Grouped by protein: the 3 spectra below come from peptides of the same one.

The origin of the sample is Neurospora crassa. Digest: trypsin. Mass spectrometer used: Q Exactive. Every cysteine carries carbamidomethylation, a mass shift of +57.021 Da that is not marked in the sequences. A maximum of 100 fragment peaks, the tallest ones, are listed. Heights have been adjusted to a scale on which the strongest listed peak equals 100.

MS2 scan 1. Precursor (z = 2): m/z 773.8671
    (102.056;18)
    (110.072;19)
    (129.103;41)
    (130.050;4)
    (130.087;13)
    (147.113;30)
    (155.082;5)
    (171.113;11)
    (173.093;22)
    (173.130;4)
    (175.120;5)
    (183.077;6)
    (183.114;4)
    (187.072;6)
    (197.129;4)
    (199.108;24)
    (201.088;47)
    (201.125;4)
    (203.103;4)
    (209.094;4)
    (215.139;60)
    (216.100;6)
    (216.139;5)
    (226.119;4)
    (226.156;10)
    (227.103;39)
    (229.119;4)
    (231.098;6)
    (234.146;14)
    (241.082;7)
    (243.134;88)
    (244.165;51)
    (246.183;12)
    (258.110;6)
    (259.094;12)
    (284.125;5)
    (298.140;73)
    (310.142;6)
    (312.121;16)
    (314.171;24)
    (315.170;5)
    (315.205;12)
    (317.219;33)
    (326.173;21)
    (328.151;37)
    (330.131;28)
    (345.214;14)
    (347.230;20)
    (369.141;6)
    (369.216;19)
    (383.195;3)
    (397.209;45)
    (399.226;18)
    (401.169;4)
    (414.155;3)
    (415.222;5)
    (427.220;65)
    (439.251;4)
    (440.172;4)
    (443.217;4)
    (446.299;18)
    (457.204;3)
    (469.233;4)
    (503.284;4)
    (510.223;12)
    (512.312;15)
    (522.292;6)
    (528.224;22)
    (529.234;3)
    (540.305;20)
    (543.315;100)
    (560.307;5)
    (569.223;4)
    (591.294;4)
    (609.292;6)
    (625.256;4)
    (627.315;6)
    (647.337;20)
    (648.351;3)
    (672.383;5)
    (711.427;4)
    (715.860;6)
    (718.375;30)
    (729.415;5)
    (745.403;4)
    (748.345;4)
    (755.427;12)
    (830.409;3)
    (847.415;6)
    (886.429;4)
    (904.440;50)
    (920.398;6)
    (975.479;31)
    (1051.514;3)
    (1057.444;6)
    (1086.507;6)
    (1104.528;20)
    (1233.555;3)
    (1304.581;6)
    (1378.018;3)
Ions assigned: {"102.06": "immonium E", "129.10": "y_1-H2O", "130.09": "y_1-NH3", "147.11": "y_1", "215.14": "a_2", "216.10": "int(ASG)", "226.16": "y_2-H2O", "243.13": "b_2", "244.17": "y_2", "258.11": "int(EAG)", "312.12": "int(EAE-H2O)", "314.17": "b_3", "330.13": "int(EAE)", "345.21": "y_3", "399.23": "y_4-NH3", "401.17": "int(AEEA)", "415.22": "a_4", "443.22": "b_4", "503.28": "y_5", "560.31": "y_6", "647.34": "y_7", "718.38": "y_8", "847.42": "y_9", "886.43": "y_10-H2O", "904.44": "y_10", "975.48": "y_11", "1086.51": "y_12-H2O", "1104.53": "y_12", "1233.56": "y_13", "1304.58": "y_14"}
Peptide candidates:
1. LEAEEAGEASGSATPK	almost certain, 99%

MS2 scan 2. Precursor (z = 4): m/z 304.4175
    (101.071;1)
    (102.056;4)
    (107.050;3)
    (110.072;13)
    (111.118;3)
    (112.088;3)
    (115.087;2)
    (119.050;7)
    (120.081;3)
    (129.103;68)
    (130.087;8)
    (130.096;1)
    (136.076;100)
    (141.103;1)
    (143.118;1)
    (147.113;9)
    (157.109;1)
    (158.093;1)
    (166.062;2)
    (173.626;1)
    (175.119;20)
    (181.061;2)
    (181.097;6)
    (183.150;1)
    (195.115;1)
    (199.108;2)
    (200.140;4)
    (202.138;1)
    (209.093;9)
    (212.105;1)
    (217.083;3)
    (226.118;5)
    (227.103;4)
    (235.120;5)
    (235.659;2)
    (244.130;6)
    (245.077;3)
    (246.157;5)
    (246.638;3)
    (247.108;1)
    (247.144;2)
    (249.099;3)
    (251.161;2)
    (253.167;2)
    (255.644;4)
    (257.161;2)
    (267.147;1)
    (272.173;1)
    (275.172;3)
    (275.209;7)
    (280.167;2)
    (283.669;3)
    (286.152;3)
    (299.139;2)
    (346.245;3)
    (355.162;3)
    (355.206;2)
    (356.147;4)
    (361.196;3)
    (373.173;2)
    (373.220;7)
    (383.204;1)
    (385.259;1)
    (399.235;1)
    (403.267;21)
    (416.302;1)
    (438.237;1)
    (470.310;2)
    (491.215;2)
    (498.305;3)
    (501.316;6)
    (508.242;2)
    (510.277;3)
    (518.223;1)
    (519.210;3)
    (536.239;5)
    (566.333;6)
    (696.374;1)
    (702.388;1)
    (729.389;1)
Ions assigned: {"102.06": "immonium E", "129.10": "y_1-H2O", "130.09": "y_1-NH3", "136.08": "immonium Y", "147.11": "y_1", "173.63": "y_3(2+)", "202.14": "y_4(2+)", "235.12": "b_4-NH3(2+)", "257.16": "int(GAK)", "275.21": "y_2", "283.67": "y_5(2+)", "346.25": "y_3", "355.16": "int(KDE-H2O)", "373.17": "int(KDE)", "385.26": "y_4-H2O", "403.27": "y_4", "536.24": "int(KDEY)", "566.33": "y_5", "729.39": "y_6"}
Peptide candidates:
1. LKDEYYGAKK	almost certain, 99%

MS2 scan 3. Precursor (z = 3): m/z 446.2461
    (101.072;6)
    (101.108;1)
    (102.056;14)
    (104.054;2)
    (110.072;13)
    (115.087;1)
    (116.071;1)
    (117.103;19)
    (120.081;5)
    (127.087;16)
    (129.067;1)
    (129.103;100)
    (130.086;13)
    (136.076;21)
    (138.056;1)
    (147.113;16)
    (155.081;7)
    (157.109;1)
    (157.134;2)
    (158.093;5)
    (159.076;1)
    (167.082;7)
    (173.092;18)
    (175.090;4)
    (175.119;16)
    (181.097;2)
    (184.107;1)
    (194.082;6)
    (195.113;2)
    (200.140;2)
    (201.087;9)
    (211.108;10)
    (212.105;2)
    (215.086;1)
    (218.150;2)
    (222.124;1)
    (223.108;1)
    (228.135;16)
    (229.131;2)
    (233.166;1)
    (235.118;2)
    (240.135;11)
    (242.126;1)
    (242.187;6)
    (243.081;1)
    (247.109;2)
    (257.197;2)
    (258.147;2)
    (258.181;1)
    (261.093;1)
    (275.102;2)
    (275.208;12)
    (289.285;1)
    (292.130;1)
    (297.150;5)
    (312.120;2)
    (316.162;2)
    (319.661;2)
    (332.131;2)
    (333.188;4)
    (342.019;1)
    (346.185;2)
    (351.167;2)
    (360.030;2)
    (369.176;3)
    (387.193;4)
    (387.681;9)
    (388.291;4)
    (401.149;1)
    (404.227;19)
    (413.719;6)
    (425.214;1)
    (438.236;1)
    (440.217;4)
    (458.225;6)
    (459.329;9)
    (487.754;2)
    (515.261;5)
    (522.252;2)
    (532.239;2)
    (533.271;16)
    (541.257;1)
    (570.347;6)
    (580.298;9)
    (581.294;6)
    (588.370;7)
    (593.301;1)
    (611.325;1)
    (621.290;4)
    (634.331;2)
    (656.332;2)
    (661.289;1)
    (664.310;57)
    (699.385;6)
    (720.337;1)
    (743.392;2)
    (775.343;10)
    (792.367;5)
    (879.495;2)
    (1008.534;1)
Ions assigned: {"101.07": "immonium Q", "101.11": "immonium K", "102.06": "immonium E", "129.10": "y_1-H2O", "130.09": "y_1-NH3", "136.08": "immonium Y", "147.11": "y_1", "173.09": "a_2", "201.09": "b_2", "257.20": "y_2-H2O", "258.18": "y_2-NH3", "275.21": "y_2", "388.29": "y_3", "440.22": "b_4-H2O", "458.23": "b_4", "459.33": "y_4", "588.37": "y_5", "621.29": "b_5", "879.50": "y_7", "1008.53": "y_8"}
Peptide candidates:
1. AEKEYQEALKK	highly likely, 90%

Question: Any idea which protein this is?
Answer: Nuclear segregation protein (NCU05304, Q7S8Z6).

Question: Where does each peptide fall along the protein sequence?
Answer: AEKEYQEALKK (32-42), LKDEYYGAKK (245-254), LEAEEAGEASGSATPK (444-459).

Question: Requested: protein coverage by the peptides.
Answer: The peptides include 37 of the 485 residues of the protein (8%).